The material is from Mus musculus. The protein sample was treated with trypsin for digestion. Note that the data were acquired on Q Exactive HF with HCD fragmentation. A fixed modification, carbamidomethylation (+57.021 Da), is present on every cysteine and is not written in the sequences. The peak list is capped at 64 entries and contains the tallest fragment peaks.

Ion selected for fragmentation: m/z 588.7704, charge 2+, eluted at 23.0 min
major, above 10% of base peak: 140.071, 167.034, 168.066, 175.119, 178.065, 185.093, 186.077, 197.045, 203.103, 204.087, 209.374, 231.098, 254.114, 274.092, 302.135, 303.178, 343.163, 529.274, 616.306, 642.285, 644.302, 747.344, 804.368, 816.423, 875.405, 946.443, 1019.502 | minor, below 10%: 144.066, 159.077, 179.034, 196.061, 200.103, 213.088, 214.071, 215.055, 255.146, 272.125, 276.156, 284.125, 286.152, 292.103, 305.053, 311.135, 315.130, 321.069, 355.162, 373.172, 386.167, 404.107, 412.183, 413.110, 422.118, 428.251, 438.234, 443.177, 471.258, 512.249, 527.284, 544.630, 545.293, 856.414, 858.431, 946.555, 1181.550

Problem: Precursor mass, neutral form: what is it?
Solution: Neutral mass: 1175.526 Da; formula: (m/z − 1.00728) × 2.

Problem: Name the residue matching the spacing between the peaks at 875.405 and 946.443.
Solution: It works out to 71.038, which fits alanine (A) (residue mass 71.037).

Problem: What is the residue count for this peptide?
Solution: Peptide length = 12 residues.

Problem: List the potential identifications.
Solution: TEAAGMSPEGAR 99%

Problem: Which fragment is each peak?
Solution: 175.12 [y1], 185.09 [internal SP], 200.10 [internal AAG], 203.10 [a2], 213.09 [b2-H2O], 231.10 [b2], 254.11 [internal EAA-H2O], 272.13 [internal EAA], 284.13 [b3-H2O], 286.15 [y3-NH3], 302.14 [b3], 303.18 [y3], 355.16 [b4-H2O], 373.17 [b4], 412.18 [b5-H2O], 512.25 [y5-NH3], 529.27 [y5], 616.31 [y6], 747.34 [y7], 804.37 [y8], 875.41 [y9], 946.44 [y10]

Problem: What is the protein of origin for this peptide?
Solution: VPS10 domain-containing receptor SorCS3 (Sorcs3, Q8VI51), residues 100 to 111.

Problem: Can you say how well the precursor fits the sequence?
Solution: The error is +1.8 ppm, given a calculated m/z of 588.7693.

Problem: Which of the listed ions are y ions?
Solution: y1, y3, y5, y6, y7, y8, y9 and y10.

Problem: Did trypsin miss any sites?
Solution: Zero missed sites.